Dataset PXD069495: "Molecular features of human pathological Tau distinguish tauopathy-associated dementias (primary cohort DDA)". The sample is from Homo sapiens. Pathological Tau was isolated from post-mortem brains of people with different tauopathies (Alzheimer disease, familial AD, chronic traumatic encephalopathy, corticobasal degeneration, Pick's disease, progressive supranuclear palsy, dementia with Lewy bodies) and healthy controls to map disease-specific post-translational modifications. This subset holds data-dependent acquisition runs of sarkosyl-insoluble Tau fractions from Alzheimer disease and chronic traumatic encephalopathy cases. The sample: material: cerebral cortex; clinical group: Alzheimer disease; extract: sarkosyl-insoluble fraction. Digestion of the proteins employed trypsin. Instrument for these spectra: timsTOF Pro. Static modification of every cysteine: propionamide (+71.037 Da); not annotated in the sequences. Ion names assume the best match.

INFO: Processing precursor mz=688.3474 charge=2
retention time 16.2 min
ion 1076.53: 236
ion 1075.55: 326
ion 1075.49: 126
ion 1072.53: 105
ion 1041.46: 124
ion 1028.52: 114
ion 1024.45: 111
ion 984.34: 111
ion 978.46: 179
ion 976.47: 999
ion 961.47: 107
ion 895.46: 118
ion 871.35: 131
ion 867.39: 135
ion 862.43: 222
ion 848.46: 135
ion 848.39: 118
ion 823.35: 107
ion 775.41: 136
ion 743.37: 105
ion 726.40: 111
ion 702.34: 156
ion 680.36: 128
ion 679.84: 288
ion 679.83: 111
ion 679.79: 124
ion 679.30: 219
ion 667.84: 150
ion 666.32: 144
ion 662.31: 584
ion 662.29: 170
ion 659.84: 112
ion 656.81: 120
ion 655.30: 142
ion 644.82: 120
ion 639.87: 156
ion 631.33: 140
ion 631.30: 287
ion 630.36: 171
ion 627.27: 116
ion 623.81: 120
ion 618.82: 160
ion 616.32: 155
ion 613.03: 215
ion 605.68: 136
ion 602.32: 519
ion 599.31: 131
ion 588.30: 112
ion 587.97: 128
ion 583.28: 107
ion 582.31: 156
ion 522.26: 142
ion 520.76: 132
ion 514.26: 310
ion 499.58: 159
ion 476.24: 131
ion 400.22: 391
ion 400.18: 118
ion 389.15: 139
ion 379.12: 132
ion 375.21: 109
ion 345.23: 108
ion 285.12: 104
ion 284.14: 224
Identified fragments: 375.21 = y3 | 400.22 = b4 | 514.26 = b5 | 583.28 = b6-H2O | 602.32 = y11++ | 659.84 = y12++ | 662.31 = y6 | 679.83 = prec-NH3++ | 775.41 = y7 | 862.43 = y8 | 976.47 = y9 | 1072.53 = b11 | 1075.55 = y10
First choice: GDKVNSLGETAER (secure, 99%)
Chemical formula: C55H94N18O23; Calculated monoisotopic mass: 1374.6739 Da; Explained intensity: 35%; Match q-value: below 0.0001; Protein's organism: Homo sapiens; Precursor neutral mass: 1374.680 Da; Stretches of unproven order: G8-T10, E12-R13